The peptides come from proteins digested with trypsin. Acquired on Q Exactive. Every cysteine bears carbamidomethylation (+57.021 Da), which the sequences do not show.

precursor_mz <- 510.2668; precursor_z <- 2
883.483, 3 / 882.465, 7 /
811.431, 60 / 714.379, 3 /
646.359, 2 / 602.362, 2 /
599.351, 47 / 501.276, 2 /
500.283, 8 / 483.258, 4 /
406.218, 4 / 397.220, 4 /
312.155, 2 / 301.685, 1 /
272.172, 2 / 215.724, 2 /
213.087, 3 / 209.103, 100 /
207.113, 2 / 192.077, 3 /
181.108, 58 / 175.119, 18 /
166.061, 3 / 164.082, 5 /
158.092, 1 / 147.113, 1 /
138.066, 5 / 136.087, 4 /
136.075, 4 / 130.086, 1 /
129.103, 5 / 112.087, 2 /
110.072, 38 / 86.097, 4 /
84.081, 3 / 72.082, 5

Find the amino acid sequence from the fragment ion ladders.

The precursor m/z of 510.2668 at charge 2+ translates to a neutral mass of 1018.519 Da.

y-ion ladder, read starting at the C-terminus, from H2O plus a proton (19.018):
y1 175.119: +156.101 = R
y 500.283: +325.164 = a gap of unknown composition
y 599.351: +99.068 = V
y 714.379: +115.028 = D
y 811.431: +97.052 = P
y 882.465: +71.034 = A
Last y ion to whole peptide (MH+): 137.06 = H

These steps get as far as HAPDV<325.164>R, leaving the gaps open.

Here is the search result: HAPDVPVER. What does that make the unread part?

325.164: PVE, 325.164 by calculation
The whole peptide comes to 1018.520 Da, against 1018.519 measured.

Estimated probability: 99%
Identified fragments: y1 = 175.12 | y4 = 500.28 | y5 = 599.35 | y6 = 714.38 | y7 = 811.43 | y7(2+) = 406.22 | y8 = 882.47 | b2 = 209.10 | y1-NH3 = 158.09 | y4-NH3 = 483.26 | a2 = 181.11 | internal PD = 213.09 | internal PDV = 312.16 | immonium V = 72.08 | immonium H = 110.07 | immonium R-NH3 = 112.09